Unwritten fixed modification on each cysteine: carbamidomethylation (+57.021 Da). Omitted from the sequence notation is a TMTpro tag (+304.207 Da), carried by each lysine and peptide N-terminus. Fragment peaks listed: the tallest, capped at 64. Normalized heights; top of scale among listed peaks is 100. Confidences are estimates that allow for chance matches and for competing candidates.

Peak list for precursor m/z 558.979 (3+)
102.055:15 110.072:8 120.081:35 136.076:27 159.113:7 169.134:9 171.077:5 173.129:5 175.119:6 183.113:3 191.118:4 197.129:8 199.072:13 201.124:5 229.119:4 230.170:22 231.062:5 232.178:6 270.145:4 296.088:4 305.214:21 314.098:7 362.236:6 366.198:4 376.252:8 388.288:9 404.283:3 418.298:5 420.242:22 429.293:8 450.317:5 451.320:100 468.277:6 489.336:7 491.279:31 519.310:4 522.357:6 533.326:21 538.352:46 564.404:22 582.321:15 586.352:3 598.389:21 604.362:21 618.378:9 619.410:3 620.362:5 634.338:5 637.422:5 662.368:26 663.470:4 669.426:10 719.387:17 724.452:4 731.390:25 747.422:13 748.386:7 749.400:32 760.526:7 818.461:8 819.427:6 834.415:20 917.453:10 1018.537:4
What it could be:
#1 GELDDTAAFK: 0.99
Formula: C62[13C]14H121N13[15N]4O24
Bonds covered: 8 of 9
Measured neutral mass: 1673.915 Da
Annotation:
* 451.320 = y1
* 120.081 = imm(F)
* 491.279 = b2
* 604.362 = b3
* 598.389 = y2
* 305.214 = intact tag
* 834.415 = b5
* 719.387 = b4
* 102.055 = imm(E)
* 669.426 = y3
* 917.453 = b6-H2O
* 362.236 = b1
* 586.352 = b3-H2O
Probably co-isolated: DIESLSSVSK (3+), giving b2 533.326, y2 538.352, y3 637.422, b3 662.368, y4 724.452, b4 749.400

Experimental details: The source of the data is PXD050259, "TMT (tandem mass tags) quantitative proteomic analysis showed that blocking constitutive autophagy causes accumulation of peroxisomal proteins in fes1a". The sample analysed here came from Arabidopsis thaliana. Sample details: material: seedlings; medium: MS solid medium. Digest: trypsin. Instrument: Q Exactive HF (fragmentation by HCD).